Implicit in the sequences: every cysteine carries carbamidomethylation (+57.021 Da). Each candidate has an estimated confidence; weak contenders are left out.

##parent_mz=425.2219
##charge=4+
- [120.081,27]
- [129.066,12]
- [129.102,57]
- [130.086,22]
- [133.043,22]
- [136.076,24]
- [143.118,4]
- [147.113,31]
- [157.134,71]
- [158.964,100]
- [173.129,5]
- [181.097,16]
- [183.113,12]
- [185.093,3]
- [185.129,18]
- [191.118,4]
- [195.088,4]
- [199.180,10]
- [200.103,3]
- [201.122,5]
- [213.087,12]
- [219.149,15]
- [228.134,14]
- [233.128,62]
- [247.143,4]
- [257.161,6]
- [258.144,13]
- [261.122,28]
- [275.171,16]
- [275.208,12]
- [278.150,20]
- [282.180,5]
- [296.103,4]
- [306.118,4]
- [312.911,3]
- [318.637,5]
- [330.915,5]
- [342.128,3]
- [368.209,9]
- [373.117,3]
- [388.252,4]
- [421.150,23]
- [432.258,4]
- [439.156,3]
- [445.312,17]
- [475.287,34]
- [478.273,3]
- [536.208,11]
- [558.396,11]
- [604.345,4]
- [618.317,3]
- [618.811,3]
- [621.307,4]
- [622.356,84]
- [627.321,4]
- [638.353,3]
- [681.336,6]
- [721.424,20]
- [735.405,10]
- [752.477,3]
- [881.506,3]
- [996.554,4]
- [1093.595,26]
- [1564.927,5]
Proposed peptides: {"ALPYCPDEGHIGLKK": 0.99}
Backbone bonds with an ion: 11 of 14; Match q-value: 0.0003; Neutral mass: 1696.858 Da; Peptide ends: one end was not made by the enzyme
Ion assignments:
147.113: y1
275.208: y2
445.312: y4
558.396: y5
752.477: y7
881.506: y8
996.554: y9
1093.595: y10
627.321: y11^2
185.129: b2
282.180: b3
129.102: y1-18
130.086: y1-17
432.258: y8-18^2
618.317: y11-18^2
618.811: y11-17^2
157.134: a2
342.128: internal PDE
373.117: internal CPD
421.150: internal PYC
439.156: internal DEGH
536.208: internal PDEGH
133.043: imm(C(cam))
136.076: imm(Y)

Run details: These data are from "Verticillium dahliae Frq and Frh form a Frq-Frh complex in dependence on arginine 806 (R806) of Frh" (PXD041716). Sample source (organism): Verticillium dahliae JR2. Proteolysis: trypsin. Analysis was carried out on Q Exactive HF. Fragment m/z values are singly charged equivalents where a charge could be assigned, and as recorded otherwise.